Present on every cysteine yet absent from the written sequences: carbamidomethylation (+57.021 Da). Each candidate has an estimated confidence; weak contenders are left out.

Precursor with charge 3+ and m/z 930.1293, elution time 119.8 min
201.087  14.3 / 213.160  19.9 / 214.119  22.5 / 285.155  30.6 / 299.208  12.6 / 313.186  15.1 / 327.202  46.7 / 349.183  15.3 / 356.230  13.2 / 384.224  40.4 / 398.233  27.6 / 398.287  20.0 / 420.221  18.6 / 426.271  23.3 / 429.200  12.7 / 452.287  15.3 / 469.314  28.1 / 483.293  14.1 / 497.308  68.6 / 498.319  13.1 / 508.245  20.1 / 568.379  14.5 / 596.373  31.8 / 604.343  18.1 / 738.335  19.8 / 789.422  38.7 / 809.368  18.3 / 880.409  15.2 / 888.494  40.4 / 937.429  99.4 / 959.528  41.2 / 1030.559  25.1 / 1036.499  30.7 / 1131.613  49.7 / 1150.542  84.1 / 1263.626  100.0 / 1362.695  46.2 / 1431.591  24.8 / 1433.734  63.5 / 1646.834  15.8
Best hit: EAIDPNDTSMLEDLITAAVNAALASSR - 0.90
Modifications: none; Chemical formula: C116H194N32O45S; Theoretical neutral mass: 2787.3597 Da; Precursor error: +2.3 ppm; Share of listed intensity explained: 28%; Species: Myxococcus xanthus
Fragment matches: b2 201.087, internal-AVN 285.155, y3 349.183, y4 420.221, b4 429.200, b5-H2O 508.245, y6 604.343, y8 789.422, y9 888.494, y10 959.528, y11 1030.559, y12 1131.613, b13 1431.591
Further peaks fit a co-eluting peptide: LVGGVAVINVGAATETEMK/2 at m/z 930.00, with b2 213.160, b4 327.202, b5 426.271, b6 497.308, b7 596.373, y6 738.335, y7 809.368, y8 880.409, y9 937.429, y10 1036.499, y11 1150.542, y12 1263.626, y13 1362.695, y14 1433.734, y17 1646.834

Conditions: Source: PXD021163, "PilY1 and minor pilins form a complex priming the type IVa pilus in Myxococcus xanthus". Organism of origin: Myxococcus xanthus DK 1622. Sample details: strain: DK1622 derivative. Digestion protease: trypsin. The spectra were recorded on Q Exactive.